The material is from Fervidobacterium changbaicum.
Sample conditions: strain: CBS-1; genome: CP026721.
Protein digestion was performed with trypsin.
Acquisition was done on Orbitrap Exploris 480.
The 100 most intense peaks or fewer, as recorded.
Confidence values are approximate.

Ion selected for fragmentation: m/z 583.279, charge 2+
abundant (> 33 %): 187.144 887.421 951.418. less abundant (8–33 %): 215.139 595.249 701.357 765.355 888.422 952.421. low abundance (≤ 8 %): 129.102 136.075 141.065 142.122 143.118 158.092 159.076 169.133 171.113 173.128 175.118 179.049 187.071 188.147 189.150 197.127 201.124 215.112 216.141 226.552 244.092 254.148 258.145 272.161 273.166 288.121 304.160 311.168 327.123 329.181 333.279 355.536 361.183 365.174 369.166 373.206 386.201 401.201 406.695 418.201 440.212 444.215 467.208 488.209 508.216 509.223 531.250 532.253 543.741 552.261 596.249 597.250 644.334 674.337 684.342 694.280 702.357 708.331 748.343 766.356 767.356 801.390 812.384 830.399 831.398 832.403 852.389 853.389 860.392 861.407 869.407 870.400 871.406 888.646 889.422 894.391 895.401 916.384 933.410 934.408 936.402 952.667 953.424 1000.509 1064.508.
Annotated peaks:
internal-IG-CO 143.118
y1-NH3 158.092
internal-GE-CO 159.076
internal-IG 171.113
internal-LS-CO 173.128
y1 175.118
internal-GE 187.071
a2 187.144
a2 M+1 188.147
a2 M+2 189.150
b2-H2O 197.127
internal-LS 201.124
b2 215.139
b2 M+1 216.141
internal-GEG 244.092
b3-H2O 254.148
internal-GLS 258.145
b3 272.161
b3 M+1 273.166
y2 304.160
y3 361.183
a4 373.206
b4 401.201
b5-H2O 440.212
y9-H2O^2 467.208
y4 508.216
y4 M+1 509.223
y5-CH4SO 531.250
y5-CH4SO M+1 532.253
y5 595.249
y5 M+1 596.249
y5 M+2 597.250
y6-CH4SO 644.334
y7-CH4SO 701.357
y7-CH4SO M+1 702.357
y6 708.331
y7 765.355
y7 M+1 766.356
y7 M+2 767.356
y8-CH4SO 830.399
y8-CH4SO M+1 831.398
y8-CH4SO M+2 832.403
y9-CH4SO 887.421
y9-CH4SO M+1 888.422
y9-CH4SO M+2 889.422
y8 894.391
y8 M+1 895.401
y9-H2O 933.410
y9-H2O M+1 934.408
y9 951.418
y9 M+1 952.421
y9 M+2 953.424
y10-CH4SO 1000.509
y10 1064.508
Candidates, best first:
1. TIGEGLSM[Oxidation]GER - 0.99
Bonds covered: 10 of 10 | From protein: ABC transporter substrate-binding protein (CBS1_04840, A0ABX5QRL8) | Measured neutral mass: 1164.543 Da